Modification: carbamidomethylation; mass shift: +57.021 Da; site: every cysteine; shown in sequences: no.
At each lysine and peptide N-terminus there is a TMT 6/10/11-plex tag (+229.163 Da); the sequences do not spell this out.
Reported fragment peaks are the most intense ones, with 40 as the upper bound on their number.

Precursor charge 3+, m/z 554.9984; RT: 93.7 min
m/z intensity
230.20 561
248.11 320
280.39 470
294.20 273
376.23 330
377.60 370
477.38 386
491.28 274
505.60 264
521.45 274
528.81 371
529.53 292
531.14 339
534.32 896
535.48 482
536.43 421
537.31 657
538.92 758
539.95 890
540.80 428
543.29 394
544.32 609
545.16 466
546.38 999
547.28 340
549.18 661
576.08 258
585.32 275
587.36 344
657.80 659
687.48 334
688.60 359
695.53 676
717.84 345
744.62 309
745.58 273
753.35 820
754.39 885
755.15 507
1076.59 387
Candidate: KPPSLMYNVR
Confidence: likely, 80%
Precursor neutral mass: 1661.973 Da
Peak identities:
- y9, 1076.59
- y9²⁺, 538.92
- b1, 587.36
- b1²⁺, 294.20
- b5²⁺, 491.28
- b8²⁺, 695.53
- p-H2O³⁺, 549.18

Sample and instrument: The sample comes from Homo sapiens. Proteins were cut into peptides with trypsin. Acquisition details: instrument Orbitrap Fusion, fragmentation CID. Fragment m/z values are accurate only to about 0.5.